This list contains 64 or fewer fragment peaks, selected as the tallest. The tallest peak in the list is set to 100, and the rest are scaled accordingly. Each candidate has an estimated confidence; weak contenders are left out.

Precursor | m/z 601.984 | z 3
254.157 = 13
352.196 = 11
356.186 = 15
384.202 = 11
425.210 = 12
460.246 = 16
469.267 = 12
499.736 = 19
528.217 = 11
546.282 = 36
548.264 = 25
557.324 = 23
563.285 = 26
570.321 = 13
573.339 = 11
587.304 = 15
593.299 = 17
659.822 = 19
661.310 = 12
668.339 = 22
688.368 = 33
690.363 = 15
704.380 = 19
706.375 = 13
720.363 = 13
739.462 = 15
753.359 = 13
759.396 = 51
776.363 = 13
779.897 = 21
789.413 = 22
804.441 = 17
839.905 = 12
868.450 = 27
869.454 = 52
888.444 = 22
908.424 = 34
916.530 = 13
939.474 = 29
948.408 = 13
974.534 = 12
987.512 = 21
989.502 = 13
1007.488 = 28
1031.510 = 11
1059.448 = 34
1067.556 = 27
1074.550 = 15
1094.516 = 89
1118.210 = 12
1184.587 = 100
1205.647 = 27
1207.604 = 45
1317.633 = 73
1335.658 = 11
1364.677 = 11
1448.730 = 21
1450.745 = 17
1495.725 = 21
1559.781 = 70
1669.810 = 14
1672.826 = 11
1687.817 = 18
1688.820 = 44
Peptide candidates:
- VQQLQISVD(-18.01)QHGDNLK (20%)
- VQQLQISVDQHGD(-18.01)NLK (10%)
- anything else (70%)
Too few site-determining ions to place the modification firmly.
Peak assignments, taking the likeliest candidate: 356.186 -> b3 | 469.267 -> b4 | 546.282 -> y5 | 659.822 -> y12-NH3++ | 668.339 -> y12++ | 779.897 -> y14-H2O++ | 908.424 -> y8 | 1007.488 -> y9 | 1094.516 -> y10 | 1207.604 -> y11 | 1317.633 -> y12-H2O | 1335.658 -> y12 | 1448.730 -> y13 | 1559.781 -> y14-NH3 | 1687.817 -> y15-NH3

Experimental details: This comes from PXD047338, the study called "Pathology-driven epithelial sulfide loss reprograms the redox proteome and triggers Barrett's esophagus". Sample species: Homo sapiens. The sample: material: esophageal biopsy. Protein digestion was performed with trypsin. Spectrometer: timsTOF Pro 2.